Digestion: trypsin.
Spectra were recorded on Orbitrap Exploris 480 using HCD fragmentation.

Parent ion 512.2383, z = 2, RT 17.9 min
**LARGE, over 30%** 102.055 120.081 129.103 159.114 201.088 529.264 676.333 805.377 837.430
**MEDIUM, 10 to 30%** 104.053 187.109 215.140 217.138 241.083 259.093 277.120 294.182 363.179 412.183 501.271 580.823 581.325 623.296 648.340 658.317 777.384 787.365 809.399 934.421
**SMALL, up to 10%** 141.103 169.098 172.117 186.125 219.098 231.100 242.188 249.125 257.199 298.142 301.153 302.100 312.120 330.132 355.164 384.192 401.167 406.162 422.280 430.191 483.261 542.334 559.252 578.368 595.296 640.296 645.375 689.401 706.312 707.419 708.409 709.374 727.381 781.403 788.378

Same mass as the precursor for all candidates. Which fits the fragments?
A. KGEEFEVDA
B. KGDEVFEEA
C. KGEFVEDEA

The answer is B. For the b and y ions, the match counts are 2 for A, 8 for B and 4 for C.

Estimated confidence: 0.99
What each peak is:
102.055: immonium E
120.081: immonium F
169.098: b2-NH3
186.125: b2
201.088: y2-H2O
219.098: y2
301.153: b3
302.100: int. GDE
330.132: y3-H2O
401.167: int. GDEV
406.162: int. FEE
412.183: b4-H2O
430.191: b4
501.271: a5
529.264: b5
648.340: a6
658.317: b6-H2O
676.333: b6
777.384: a7
787.365: b7-H2O
805.377: b7
934.421: b8